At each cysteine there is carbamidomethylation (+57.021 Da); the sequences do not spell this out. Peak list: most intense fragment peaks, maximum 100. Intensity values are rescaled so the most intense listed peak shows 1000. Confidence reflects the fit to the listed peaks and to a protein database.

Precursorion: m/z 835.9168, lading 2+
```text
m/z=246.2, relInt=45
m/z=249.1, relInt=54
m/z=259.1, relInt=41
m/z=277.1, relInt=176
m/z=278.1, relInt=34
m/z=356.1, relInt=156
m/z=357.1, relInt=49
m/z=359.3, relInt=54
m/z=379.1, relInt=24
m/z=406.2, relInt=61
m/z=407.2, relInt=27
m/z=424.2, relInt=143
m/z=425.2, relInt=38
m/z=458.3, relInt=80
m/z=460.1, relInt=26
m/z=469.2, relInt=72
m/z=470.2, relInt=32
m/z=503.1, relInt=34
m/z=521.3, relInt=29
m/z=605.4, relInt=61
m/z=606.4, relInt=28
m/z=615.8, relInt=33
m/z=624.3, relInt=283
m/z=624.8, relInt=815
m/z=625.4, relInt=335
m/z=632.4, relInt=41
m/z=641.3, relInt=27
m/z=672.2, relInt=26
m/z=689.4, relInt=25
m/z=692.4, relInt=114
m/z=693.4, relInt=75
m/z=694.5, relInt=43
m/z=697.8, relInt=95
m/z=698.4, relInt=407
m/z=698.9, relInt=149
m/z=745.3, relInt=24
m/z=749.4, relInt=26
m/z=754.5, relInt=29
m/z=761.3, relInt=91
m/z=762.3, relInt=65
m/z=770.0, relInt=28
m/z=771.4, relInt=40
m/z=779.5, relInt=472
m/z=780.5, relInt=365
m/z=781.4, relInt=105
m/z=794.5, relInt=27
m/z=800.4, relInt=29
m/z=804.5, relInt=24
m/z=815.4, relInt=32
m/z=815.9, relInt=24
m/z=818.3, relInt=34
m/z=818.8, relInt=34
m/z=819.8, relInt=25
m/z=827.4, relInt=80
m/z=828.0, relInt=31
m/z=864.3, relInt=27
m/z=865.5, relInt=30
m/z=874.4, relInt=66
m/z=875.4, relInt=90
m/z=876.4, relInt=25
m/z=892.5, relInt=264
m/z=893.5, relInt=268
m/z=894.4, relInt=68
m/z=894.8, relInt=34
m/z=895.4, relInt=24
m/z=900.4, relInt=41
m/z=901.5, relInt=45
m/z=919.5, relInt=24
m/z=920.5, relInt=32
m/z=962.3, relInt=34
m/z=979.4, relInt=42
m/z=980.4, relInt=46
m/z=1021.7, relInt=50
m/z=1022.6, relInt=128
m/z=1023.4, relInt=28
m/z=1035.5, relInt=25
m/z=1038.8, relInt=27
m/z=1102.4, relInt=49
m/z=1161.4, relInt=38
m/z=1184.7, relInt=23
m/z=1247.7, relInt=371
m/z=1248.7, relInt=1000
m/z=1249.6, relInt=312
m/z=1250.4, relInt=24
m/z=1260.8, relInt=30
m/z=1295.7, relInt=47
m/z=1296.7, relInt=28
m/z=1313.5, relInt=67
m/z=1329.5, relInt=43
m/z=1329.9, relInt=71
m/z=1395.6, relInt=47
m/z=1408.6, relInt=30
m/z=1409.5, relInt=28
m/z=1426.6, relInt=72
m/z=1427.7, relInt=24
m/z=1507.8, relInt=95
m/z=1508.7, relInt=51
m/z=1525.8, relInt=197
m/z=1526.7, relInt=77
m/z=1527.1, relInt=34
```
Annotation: 246.2 = y2 | 359.3 = y3 | 458.3 = y4 | 605.4 = y5 | 692.4 = y6 | 779.5 = y7 | 892.5 = y8 | 1021.7 = y9 | 1247.7 = y11 | 624.3 = y11 2+ | 698.4 = y12 2+ | 771.4 = y13 2+ | 277.1 = b2 | 424.2 = b3 | 521.3 = b4 | 979.4 = b8 | 259.1 = b2-H2O | 406.2 = b3-H2O | 632.4 = b5-H2O | 761.3 = b6-H2O | 874.4 = b7-H2O | 249.1 = a2 | 875.4 = b7-NH3 or y8-NH3 | 425.2 = b3 isotope | 606.4 = y5 isotope
Interpretation: EFFPEEISSM[+15.9949]VLVK
Conf.: 99%
Runners-up: none in contention
Modifications: oxidation on M10
Elemental formula: C77H119N15O24S
Calculated monoisotopic mass: 1669.8273 Da
Bond coverage: 12 of 13
Protein: Heat shock protein 70 (AB1Y20_016190, A0AB34IEN1)
Protein positions: 119-132
Taxon: Prymnesium parvum
Measured neutral mass: 1669.819 Da
Order not fixed by the main ion series: V13-K14

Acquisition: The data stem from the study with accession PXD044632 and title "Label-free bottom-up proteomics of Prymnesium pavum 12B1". The sample was sourced from Prymnesium parvum. Experimental condition: strain: 12B1; material: lyophilized cell pellet; extract: tryptic peptides (urea/SDS lysate). Enzyme: trypsin. Acquisition: CID on Orbitrap Fusion. Fragments were measured at unit resolution, so match them within 0.5 m/z.